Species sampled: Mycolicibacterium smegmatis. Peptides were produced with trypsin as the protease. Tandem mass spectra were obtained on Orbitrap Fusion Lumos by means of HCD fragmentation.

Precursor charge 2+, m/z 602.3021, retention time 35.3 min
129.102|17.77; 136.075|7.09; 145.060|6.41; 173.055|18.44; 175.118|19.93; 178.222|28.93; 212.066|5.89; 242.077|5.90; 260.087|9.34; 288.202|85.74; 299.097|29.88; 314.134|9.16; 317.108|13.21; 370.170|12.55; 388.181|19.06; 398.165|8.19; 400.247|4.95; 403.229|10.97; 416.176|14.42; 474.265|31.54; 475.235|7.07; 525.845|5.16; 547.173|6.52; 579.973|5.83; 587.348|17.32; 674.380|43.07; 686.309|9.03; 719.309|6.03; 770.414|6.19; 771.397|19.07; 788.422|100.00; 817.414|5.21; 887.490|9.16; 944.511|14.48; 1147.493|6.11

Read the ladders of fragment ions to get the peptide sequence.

For the precursor at m/z 602.3021 in charge state 2+, the neutral mass is 1202.590 Da.

In the y series, reading runs from the C-terminus and begins at water plus a proton (19.018):
y1 175.118: +156.100 = R
y2 288.202: +113.084 = L/I
y3 403.229: +115.027 = D
y4 474.265: +71.036 = A
y5 587.348: +113.083 = L/I
y6 674.380: +87.032 = S
y7 788.422: +114.042 = N
y8 887.490: +99.068 = V
y9 944.511: +57.021 = G
MH+ - last y ion: 259.09 = possibly C(+57.02) + V, or M + Q

b series, read from the N-terminus, beginning at a proton (1.007):
b2 173.055: +172.048 = possibly D + G
b3 260.087: +87.032 = S
b4 317.108: +57.021 = G
b5 416.176: +99.068 = V

Partial sequence: <172.048>SGVNSLADLR. L = Leu or Ile.

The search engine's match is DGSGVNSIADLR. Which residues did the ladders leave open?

DG accounts for the 172.048 gap (calc. 172.048).
Peptide mass: 1202.589 Da (calculated).

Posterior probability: 0.99
Fragment ions:
* 175.118 = y1
* 288.202 = y2
* 403.229 = y3
* 474.265 = y4
* 587.348 = y5
* 674.380 = y6
* 788.422 = y7
* 887.490 = y8
* 944.511 = y9
* 173.055 = b2
* 260.087 = b3
* 317.108 = b4
* 416.176 = b5
* 770.414 = y7-H2O
* 771.397 = y7-NH3
* 242.077 = b3-H2O
* 299.097 = b4-H2O
* 398.165 = b5-H2O
* 145.060 = a2
* 388.181 = a5